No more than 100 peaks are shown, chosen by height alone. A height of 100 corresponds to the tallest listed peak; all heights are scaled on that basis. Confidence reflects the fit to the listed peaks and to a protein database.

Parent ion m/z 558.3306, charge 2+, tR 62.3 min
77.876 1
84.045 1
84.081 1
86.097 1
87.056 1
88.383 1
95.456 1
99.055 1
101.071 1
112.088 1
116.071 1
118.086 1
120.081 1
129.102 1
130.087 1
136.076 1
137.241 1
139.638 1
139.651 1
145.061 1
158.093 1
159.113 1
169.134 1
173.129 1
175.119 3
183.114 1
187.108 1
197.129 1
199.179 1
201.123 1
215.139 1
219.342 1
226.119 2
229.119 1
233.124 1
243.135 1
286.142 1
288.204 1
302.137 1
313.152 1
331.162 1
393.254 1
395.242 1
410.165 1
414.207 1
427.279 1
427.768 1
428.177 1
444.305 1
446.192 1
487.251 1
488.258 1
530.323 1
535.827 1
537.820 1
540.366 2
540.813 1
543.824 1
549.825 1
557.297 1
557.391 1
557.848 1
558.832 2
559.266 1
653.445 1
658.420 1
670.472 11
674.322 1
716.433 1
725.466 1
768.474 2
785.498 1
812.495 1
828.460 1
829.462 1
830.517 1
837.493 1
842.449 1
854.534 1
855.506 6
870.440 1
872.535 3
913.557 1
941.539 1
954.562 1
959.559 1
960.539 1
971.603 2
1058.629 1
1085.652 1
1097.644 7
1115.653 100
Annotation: y1 +R at 175.119, y2 +L at 288.204, y3 +R at 444.305, y5 +II at 670.472, y6 +D at 785.498, y6^2 at 393.254, y7 +S at 872.535, y8 +V at 971.603, y9 +S at 1058.629, b2 +GS at 145.061, b4 +VS at 331.162, b5 +D at 446.192, b8 +IIR at 828.460, b9 +L at 941.539, y1-NH3 at 158.093, y3-NH3 at 427.279, y4-NH3 at 540.366, y5-NH3 at 653.445, y6-NH3 at 768.474, y7-NH3 at 855.506, y7-H2O^2 at 427.768, b3-H2O at 226.119, b4-H2O at 313.152, b5-H2O at 428.177, parent at 1115.653, int VSD at 302.137, immonium L/I at 86.097, immonium R-NH3 at 112.088, b8 isotope at 829.462
Likeliest peptide: GSVSDIIRLR (99%)
Mods: none; Calculated monoisotopic mass: 1114.6459 Da; Cleavages seen: 8 of 9; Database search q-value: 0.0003; Observed mass: 1114.647 Da; Stretches of unproven order: none

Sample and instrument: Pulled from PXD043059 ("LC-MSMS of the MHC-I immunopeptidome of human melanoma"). The sample derives from Homo sapiens. Was there a digestion step? No, the peptides were measured without protease treatment. Acquisition was done on orbitrap.